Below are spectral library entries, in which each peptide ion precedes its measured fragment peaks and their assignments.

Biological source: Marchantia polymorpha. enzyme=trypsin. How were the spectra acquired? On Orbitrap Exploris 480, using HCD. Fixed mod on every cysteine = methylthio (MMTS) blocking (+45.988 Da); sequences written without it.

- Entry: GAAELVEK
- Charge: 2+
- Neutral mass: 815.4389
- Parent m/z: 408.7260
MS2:
120.081 = 4
127.087 = 5
129.059 = 2
129.066 = 100 b2
129.096 = 2
129.102 = 35 y1-H2O
130.086 = 19 y1-NH3
133.097 = 2
136.076 = 12
141.102 = 2
143.081 = 10 internal AA
143.118 = 2
147.113 = 38 y1
155.081 = 28
155.118 = 5
157.133 = 3
158.092 = 10
159.113 = 4
170.060 = 2
173.092 = 29 internal AE-CO
175.119 = 60
175.128 = 2
183.113 = 6
185.165 = 13 internal LV-CO
187.144 = 4
195.077 = 2
197.128 = 3
200.103 = 18 b3
200.139 = 19
201.087 = 55 internal AE
201.123 = 5 internal VE-CO
207.113 = 22
213.160 = 10 internal LV
215.139 = 8 internal EL-CO
216.098 = 2
228.134 = 2
229.118 = 7 internal VE
229.130 = 2
231.112 = 2
235.107 = 11
240.134 = 10
242.149 = 2
243.134 = 13 internal EL
244.165 = 2
258.108 = 3
258.144 = 39 y2-H2O
260.197 = 10
272.124 = 2 internal AAE
276.155 = 59 y2
281.113 = 5
286.176 = 4
296.160 = 2 internal AEL-H2O
296.196 = 2
301.151 = 3 a4
314.097 = 2
314.147 = 2
314.170 = 50 internal AEL
321.155 = 11
324.191 = 4 internal ELV-H2O
329.145 = 3 b4
330.129 = 2
331.124 = 8
338.182 = 2
342.202 = 10 internal ELV
357.176 = 2
370.196 = 2
374.182 = 9
375.223 = 38 y3
385.208 = 3 internal AAEL
385.244 = 7
392.193 = 10
399.722 = 4 parent-H2O 2+
413.239 = 10 internal AELV
430.276 = 2
442.228 = 2 b5
443.214 = 3
444.211 = 2
454.195 = 2
464.723 = 2
471.244 = 3 internal ELVE
486.256 = 2
488.307 = 53 y4
497.263 = 2
503.283 = 2
514.286 = 2
523.288 = 2 b6-H2O
542.282 = 3
561.298 = 3
574.329 = 2
590.314 = 15
599.338 = 15 y5-H2O
602.351 = 2
617.350 = 45 y5
630.335 = 2
632.372 = 4
652.365 = 3
670.372 = 2 y6-H2O
688.386 = 77 y6
703.401 = 5
713.383 = 3
//
Conf.: confident, 99%